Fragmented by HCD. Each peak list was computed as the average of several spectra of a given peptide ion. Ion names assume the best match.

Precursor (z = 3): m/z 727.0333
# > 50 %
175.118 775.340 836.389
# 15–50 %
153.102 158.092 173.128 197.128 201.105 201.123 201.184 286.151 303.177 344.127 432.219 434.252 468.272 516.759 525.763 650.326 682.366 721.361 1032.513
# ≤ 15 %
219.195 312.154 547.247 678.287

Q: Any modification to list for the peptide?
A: Yes. Present: an iTRAQ 8-plex tag on the N-terminus.

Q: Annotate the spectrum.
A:
175.118 y1
303.177 y2
432.219 y3
547.247 y4
678.287 y5
775.340 y6
434.252 b1
650.326 b3
721.361 b4
836.389 b5
158.092 y1-NH3
286.151 y2-NH3
1032.513 b7-H2O
173.128 int. TV-CO
201.123 int. TV
344.127 int. PMD

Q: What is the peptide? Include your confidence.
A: [iTRAQ8plex]-ETDADITVAALPMDEQR
Certainty: high, 99%

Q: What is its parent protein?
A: Glucose-1-phosphate adenylyltransferase small subunit, chloroplastic (APS1, P55228), residues 230 to 246.

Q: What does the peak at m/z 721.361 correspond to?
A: What appears at m/z 721.361 is b4, namely the first 4 residues (ETDA), charge 1+.